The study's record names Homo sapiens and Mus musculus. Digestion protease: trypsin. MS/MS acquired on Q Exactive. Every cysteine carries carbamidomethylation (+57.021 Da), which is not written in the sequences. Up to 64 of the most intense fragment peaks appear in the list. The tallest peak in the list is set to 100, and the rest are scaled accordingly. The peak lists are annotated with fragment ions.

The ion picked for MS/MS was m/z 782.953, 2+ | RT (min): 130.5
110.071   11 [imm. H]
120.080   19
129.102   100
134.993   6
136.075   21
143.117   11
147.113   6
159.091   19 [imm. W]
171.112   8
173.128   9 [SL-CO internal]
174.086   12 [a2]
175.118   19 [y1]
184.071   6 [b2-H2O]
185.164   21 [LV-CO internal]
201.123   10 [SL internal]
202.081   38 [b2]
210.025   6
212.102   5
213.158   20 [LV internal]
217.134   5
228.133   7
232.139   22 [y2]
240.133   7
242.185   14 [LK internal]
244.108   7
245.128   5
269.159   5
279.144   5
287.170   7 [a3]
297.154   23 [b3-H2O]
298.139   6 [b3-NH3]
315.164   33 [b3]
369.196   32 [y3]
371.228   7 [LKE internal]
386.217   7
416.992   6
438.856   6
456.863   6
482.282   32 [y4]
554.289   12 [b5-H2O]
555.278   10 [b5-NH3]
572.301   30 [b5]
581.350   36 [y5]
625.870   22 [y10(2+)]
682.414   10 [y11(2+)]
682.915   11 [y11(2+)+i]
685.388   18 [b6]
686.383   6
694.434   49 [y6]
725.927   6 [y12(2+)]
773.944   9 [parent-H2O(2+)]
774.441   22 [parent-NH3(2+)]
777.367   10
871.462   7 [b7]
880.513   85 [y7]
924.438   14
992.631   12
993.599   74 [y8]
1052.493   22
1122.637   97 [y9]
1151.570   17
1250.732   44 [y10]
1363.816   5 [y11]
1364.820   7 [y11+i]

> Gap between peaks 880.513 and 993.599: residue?
The gap amounts to 113.086; the matching residue is leucine or isoleucine (L/I) at residue mass 113.084.

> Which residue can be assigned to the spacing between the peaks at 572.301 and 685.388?
The separation is 113.087, consistent with leucine or isoleucine (L/I) at residue mass 113.084.

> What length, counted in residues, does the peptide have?
Residue count: 13.

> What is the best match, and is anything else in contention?
NSLKELWLVIHGR (99%)

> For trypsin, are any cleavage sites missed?
1 missed: after K4.

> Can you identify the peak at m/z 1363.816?
The signal at m/z 1363.816 corresponds to y11, namely the last 11 residues (LKELWLVIHGR), charge 1+.

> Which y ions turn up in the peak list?
y1, y2, y3, y4, y5, y6, y7, y8, y9, y10, y11 and y12.

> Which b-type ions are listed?
b2, b3, b5, b6 and b7.